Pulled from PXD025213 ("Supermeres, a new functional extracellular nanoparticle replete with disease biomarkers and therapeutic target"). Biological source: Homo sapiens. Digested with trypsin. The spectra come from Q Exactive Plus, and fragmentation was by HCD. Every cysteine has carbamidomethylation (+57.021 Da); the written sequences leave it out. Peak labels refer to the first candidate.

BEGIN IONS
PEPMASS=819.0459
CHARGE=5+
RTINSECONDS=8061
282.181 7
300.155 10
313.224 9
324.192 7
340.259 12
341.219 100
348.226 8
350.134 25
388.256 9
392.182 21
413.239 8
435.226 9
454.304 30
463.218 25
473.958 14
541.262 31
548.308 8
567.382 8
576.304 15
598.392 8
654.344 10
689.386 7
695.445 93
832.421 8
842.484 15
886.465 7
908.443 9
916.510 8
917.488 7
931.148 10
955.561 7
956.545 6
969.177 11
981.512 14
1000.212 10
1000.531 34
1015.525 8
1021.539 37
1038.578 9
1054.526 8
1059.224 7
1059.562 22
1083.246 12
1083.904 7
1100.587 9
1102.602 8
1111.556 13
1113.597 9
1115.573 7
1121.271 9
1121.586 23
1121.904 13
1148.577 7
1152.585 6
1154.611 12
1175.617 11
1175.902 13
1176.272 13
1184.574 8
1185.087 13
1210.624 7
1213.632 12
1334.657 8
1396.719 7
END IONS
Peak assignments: 300.155: int. DAI; 313.224: a3; 324.192: b3-NH3; 340.259: int. LLI; 341.219: b3; 348.226: y6++; 350.134: int. YDA; 388.256: y3; 392.182: int. LYD; 454.304: b4; 463.218: int. LYDA; 567.382: b5; 598.392: y5; 695.445: y6; 842.484: y7; 916.510: b8; 931.148: y24+++; 955.561: y8; 1021.539: y27+++; 1059.224: y28+++; 1059.562: y28+++ isotope; 1083.904: b29+++; 1102.602: y9; 1175.617: y31+++; 1213.632: y10-NH3
Ranking:
#1 NLLILYDAIGTLADSVGHHLNKPEYIQM(ox)LM(ox)PPLIQK (90%)
Formula: C186H300N46O53S2
Matched intensity: 54%
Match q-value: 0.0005
Protein match: Transportin-1 (TNPO1, Q92973)
Position in protein: 545-580
Observed mass: 4090.193 Da
Stretches of unproven order: N1-L3, Y6-A8, G10-L12, A13-Q27, P32-L33, I34-K36